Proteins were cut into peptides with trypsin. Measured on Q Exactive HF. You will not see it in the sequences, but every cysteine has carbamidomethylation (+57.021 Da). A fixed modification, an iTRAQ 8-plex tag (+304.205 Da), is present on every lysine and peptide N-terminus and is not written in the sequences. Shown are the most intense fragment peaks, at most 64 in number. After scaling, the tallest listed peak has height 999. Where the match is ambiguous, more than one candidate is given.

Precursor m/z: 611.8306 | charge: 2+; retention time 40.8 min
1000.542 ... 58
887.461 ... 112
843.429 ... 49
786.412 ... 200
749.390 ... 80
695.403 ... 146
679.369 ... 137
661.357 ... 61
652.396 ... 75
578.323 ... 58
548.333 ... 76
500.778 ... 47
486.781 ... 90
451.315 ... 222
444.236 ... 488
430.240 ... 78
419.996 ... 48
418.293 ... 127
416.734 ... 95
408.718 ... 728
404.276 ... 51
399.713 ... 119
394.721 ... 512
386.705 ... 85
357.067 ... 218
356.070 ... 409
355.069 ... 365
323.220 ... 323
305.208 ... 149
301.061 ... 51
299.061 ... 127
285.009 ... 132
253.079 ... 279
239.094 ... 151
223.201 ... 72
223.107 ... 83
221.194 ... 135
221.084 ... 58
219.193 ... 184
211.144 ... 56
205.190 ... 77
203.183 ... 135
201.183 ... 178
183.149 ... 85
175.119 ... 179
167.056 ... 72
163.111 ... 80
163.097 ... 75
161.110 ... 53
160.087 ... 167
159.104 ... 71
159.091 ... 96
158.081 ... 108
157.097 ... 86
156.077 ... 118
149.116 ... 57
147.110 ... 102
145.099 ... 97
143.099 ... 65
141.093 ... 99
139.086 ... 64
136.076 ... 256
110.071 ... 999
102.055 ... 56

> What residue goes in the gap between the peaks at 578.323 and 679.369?
Spacing 101.046 -> threonine (T), residue mass 101.048.

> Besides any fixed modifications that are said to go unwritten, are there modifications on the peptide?
No, nothing to report.

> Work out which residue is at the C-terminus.
That is glycine (G).

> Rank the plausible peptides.
ICTHAIFG (fairly confident, 95%)

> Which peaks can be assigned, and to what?
110.07 = imm(H), 223.11 = y2+, 305.21 = cleaved tag, 399.71 = b4-H2O++, 408.72 = b4++, 418.29 = b1+, 444.24 = b5++, 500.78 = b6++, 578.32 = b2+, 661.36 = b3-H2O+, 679.37 = b3+, 887.46 = b5+, 1000.54 = b6+

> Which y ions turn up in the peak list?
y2.